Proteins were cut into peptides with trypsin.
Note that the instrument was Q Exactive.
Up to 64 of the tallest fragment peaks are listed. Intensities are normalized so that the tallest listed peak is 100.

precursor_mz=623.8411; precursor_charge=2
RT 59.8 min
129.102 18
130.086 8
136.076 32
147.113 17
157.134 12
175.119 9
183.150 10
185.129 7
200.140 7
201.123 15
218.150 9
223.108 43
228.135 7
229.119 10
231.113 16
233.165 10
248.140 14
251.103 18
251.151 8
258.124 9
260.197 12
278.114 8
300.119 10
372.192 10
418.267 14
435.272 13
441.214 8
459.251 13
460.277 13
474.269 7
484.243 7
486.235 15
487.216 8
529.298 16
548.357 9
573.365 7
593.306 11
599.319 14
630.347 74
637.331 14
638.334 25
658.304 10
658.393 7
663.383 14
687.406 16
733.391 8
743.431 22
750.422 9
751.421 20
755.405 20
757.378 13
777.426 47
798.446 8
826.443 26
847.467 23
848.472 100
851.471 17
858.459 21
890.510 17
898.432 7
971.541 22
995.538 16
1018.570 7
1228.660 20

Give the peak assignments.
147.11	y1
218.15	y2
418.27	y4
630.35	y6
743.43	y7
858.46	y8
971.54	y9
129.10	y1-18
130.09	y1-17
200.14	y2-18
201.12	y2-17
258.12	b2-18
372.19	b3-17
486.24	b4-18
487.22	b4-17
599.32	b5-18
898.43	b8-18
248.14	a2
300.12	int PDS
484.24	int PDSIA

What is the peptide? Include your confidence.
* QFLDIPDSIAK - 0.99
Likely also present: AIIHLDNLQYNIAEIK, 3+, precursor 623.35. Ions: b2 185.13, y2 260.20, b4 435.27, y4 460.28, b5 548.36, y5 573.37, b6 663.38, y6 687.41, b7 777.43, b8 890.51, b9 1018.57